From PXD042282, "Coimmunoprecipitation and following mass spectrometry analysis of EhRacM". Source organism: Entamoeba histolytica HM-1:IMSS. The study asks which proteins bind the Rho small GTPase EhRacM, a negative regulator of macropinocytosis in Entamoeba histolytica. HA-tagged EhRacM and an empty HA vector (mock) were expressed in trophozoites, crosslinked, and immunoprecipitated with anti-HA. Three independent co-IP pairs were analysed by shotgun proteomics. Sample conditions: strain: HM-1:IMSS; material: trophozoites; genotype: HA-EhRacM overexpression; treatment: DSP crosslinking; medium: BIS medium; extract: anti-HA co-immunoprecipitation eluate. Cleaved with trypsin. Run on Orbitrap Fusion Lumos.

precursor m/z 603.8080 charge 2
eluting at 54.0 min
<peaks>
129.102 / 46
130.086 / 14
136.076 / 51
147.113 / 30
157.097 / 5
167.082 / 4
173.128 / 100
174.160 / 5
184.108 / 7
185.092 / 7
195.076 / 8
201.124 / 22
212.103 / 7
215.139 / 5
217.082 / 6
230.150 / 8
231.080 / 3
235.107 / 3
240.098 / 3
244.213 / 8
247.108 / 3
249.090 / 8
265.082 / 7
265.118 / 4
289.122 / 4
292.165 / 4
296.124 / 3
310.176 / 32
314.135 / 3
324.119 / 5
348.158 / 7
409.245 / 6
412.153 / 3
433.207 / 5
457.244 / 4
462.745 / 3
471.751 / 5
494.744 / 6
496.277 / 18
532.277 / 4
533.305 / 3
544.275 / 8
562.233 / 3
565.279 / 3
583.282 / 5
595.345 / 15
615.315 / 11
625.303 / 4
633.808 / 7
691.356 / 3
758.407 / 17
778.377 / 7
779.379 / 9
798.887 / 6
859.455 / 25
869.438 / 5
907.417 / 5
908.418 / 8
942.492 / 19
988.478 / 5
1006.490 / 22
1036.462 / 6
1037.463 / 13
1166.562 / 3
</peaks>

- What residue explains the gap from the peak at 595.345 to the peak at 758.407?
  Taking the difference yields 163.062, in agreement with tyrosine (Y), residue mass 163.063.

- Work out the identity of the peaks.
  147.11 y1
310.18 y2
409.25 y3
496.28 y4
595.35 y5
758.41 y6
859.46 y7
1006.49 y8
201.12 b2
348.16 b3
129.10 y1-H2O
130.09 y1-NH3
292.17 y2-H2O
942.49 y8-CH4SO
988.48 y8-H2O
494.74 y8-H2O^2
173.13 a2
231.08 internal M[Oxidation]T-H2O
247.11 internal TY-H2O
249.09 internal M[Oxidation]T
265.12 internal TY
412.15 internal M[Oxidation]TY
136.08 Imm-Y

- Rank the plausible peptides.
  SIM[Oxidation]TYVSVYK, almost certain, 99%
Looks chimeric with: NPSEITKEEYASFYK [z=3] - b2 212.10, y3 457.24, y4 544.28, y5 615.32, y6 778.38, y7 907.42, y8 1036.46